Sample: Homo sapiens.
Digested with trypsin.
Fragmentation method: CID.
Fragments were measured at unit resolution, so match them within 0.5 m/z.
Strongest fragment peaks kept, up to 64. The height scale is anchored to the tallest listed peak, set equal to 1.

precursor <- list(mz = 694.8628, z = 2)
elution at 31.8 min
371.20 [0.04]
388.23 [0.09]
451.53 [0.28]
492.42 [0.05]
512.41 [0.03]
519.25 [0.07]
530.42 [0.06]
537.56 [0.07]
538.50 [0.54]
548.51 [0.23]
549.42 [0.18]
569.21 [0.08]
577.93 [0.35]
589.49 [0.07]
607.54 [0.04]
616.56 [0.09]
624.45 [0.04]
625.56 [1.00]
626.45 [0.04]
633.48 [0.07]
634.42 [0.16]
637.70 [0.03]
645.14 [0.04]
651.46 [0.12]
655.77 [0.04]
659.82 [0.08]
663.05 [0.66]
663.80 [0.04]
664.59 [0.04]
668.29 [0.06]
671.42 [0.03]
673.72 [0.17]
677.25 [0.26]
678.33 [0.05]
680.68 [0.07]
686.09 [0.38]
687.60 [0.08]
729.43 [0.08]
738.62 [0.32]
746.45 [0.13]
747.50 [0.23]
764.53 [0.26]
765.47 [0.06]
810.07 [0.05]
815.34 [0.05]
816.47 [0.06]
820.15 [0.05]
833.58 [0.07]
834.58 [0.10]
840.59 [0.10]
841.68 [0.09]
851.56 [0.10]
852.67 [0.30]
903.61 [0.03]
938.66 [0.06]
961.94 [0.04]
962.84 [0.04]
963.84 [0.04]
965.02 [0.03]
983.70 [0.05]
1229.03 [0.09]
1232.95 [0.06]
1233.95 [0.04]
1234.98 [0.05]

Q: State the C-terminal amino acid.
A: That is lysine (K).

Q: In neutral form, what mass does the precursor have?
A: Taking the proton mass 1.00728 off the m/z and then multiplying by 2 gives 1387.711 Da.

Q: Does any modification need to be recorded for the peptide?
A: Reportable modification: yes; a TMTpro tag on K11.

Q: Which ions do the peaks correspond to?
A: 451.53 = y1+ +K[TMTpro], 538.50 = y2+ +S, 625.56 = y3+ +S, 738.62 = y4+ +L, 852.67 = y5+ +N, 983.70 = y6+ +M, 492.42 = y6++, 577.93 = y9++ +GGG, 651.46 = b7+, 764.53 = b8+ +L, 851.56 = b9+ +S, 938.66 = b10+ +S, 607.54 = y3-H2O+, 569.21 = y9-H2O++, 388.23 = b5-H2O+, 633.48 = b7-H2O+, 634.42 = b7-NH3+, 746.45 = b8-H2O+, 747.50 = b8-NH3+, 833.58 = b9-H2O+, 834.58 = b9-NH3+ or y5-H2O+, 686.09 = precursor-H2O++, 626.45 = y3+ 13C, 765.47 = b8+ 13C

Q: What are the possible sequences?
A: SFGGGMNLSSK[TMTpro]
Match confidence: 0.99

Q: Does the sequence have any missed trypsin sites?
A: It has none.

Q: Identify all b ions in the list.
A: b7, b8, b9 and b10.